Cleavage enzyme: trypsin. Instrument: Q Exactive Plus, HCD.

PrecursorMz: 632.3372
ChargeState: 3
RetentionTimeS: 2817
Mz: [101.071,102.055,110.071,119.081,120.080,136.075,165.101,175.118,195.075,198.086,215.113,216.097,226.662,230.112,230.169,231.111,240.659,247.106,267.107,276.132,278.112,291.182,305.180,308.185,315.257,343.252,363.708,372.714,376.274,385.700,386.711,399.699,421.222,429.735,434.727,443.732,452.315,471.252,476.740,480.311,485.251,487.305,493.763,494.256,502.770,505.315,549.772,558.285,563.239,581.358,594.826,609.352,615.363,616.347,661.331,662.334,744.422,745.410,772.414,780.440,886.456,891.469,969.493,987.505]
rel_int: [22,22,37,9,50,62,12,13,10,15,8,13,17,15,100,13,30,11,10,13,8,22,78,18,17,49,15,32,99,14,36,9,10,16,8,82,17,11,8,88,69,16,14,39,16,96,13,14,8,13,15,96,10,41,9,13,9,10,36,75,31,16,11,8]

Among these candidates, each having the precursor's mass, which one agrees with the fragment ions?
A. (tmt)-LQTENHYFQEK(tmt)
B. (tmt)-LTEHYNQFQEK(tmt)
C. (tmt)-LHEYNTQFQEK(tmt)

C, which is (tmt)-LHEYNTQFQEK(tmt).

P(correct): 0.99
Assignments:
cleaved tag: 230.17
y_1: 376.27
b_3: 609.35
y_2: 505.32
b_2: 480.31
b_5++: 443.73
b_3++: 305.18
y_4: 780.44
b_6-H2O++: 485.25
Imm-Y: 136.08
Imm-F: 120.08
b_1: 343.25
y_3-NH3: 616.35
b_6++: 494.26
Imm-H: 110.07
b_4: 772.41
b_4++: 386.71
b_5: 886.46
b_2++: 240.66
Imm-Q: 101.07
Imm-E: 102.06
y_3-H2O++: 308.19
a_1: 315.26
a_2: 452.32
y_5-NH3: 891.47
y_2-H2O: 487.31
NT-H2O internal: 198.09
TQ internal: 230.11
b_7++: 558.29
b_7-NH3++: 549.77
a_3: 581.36
QF internal: 276.13
NT internal: 216.10
b_6-H2O: 969.49
HE internal: 267.11
y_3-H2O: 615.36
a_4: 744.42
b_5-H2O++: 434.73
b_6: 987.51
YN internal: 278.11